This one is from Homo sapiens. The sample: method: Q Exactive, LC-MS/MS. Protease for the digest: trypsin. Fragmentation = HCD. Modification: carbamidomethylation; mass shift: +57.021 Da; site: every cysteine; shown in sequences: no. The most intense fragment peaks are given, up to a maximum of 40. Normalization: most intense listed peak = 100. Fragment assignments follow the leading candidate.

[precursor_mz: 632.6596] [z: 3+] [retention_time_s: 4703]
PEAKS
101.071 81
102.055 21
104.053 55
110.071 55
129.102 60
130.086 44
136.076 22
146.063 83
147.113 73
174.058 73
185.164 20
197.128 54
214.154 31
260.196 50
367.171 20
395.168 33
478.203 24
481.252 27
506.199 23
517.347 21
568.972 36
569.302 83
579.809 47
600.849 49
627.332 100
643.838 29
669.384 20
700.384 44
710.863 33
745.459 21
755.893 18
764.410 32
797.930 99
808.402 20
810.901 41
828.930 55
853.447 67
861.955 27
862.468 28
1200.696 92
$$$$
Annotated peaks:
| m/z | ion |
|---|---|
| 147.113 | y1 +K |
| 260.196 | y2 +I |
| 517.347 | y4 +RT |
| 745.459 | y6 +ID |
| 1200.696 | y11 |
| 600.849 | y11++ |
| 669.384 | y12++ +H |
| 797.930 | y15++ +GEA |
| 861.955 | y16++ +Q |
| 174.058 | b1 +[Acetyl]-M |
| 129.102 | y1-H2O |
| 130.086 | y1-NH3 |
| 853.447 | y16-NH3++ |
| 146.063 | a1 |
| 395.168 | int(GEAH) |
| 101.071 | imm Q |
| 102.055 | imm E |
| 104.053 | imm M |
| 110.071 | imm H |
Suggested sequence: [Acetyl]-MQGEAHPSASLIDRTIK (prob. 0.99)
Mods: acetylation on the N-terminus | Formula: C80H134N24O27S | Monoisotopic mass: 1894.9571 Da | Precursor error: -0.1 ppm | Intensity explained: 57% | Backbone bonds with an ion: 8 of 16 | From protein: Transmembrane protein 209 (TMEM209, Q96SK2) | Protein's organism: Homo sapiens | Measured neutral mass: 1894.957 Da | Order taken from the database: G3-A5, P7-L11, I12-D13, R14-T15